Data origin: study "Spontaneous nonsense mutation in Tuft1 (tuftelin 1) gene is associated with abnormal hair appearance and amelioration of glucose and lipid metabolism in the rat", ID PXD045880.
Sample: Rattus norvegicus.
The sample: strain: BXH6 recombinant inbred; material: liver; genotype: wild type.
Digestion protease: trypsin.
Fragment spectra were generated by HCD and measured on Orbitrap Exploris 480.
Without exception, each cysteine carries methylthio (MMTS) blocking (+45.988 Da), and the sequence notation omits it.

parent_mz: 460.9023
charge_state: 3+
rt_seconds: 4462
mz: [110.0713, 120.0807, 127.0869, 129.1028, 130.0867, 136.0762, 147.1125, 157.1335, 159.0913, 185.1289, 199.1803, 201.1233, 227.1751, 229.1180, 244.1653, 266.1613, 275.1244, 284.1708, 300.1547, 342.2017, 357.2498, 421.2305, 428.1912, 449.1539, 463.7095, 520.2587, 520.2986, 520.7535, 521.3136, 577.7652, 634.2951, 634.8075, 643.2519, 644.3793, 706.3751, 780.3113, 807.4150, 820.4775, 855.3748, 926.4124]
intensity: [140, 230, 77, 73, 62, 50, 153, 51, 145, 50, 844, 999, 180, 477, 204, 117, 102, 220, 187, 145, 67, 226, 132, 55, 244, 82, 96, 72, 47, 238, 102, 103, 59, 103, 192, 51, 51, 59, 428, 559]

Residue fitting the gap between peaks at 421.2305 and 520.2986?
For a gap of 99.0681, the match is valine (V), with residue mass 99.0684.

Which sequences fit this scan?
  LLDIACWVHHK, 0.99

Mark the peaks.
147.11: y1
284.17: y2
421.23: y3
520.30: y4
706.38: y5
855.37: y6
428.19: y6++
926.41: y7
463.71: y7++
577.77: y9++
227.18: b2
342.20: b3
129.10: y1-H2O
130.09: y1-NH3
266.16: y2-H2O
199.18: a2
157.13: int IA-CO
185.13: int IA
201.12: int LD-CO
229.12: int LD
275.12: int HH
300.15: int DIA
449.15: int DIAC
110.07: imm(H)
159.09: imm(W)

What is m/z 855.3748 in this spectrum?
The peak at m/z 855.3748 is assigned to y6, which represents the last 6 residues (CWVHHK), charge 1+.

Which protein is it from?
Cathepsin D (Ctsd, P24268), residues 112 to 122.

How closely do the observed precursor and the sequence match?
Calculated m/z 460.9020 implies an error of +0.6 ppm.